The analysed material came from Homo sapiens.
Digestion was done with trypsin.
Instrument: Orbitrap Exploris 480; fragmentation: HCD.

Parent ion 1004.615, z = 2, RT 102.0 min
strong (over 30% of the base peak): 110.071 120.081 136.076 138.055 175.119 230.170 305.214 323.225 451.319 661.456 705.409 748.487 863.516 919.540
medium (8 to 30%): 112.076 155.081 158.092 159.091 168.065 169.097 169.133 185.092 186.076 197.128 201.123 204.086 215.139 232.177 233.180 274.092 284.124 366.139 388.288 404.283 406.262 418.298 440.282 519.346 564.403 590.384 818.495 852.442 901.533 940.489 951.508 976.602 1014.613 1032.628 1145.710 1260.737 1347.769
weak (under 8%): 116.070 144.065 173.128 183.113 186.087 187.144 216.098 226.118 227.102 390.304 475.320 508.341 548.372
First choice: [TMTpro]-TLADLTLLDSPIK[TMTpro] (confidence 99%)
Chemical formula: C79[13C]14H160N16[15N]4O27 | Cleavages seen: 12 of 12 | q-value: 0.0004 | Protein match: Apolipoprotein B-100 (APOB, P04114) | Position in protein: 2013-2025 | Measured neutral mass: 2007.215 Da | Residues whose order the peaks leave open: none
Labelled peaks:
451.319,y1+
564.403,y2+
661.456,y3+
748.487,y4+
863.516,y5+
976.602,y6+
406.262,b1+
519.346,b2+
590.384,b3+
705.409,b4+
818.495,b5+
919.540,b6+
1032.628,b7+
1145.710,b8+
1260.737,b9+
1347.769,b10+
901.533,b6-H2O+
1014.613,b7-H2O+
185.092,int SP
187.144,int LT-CO
197.128,int LT-H2O
215.139,int LT
305.214,whole tag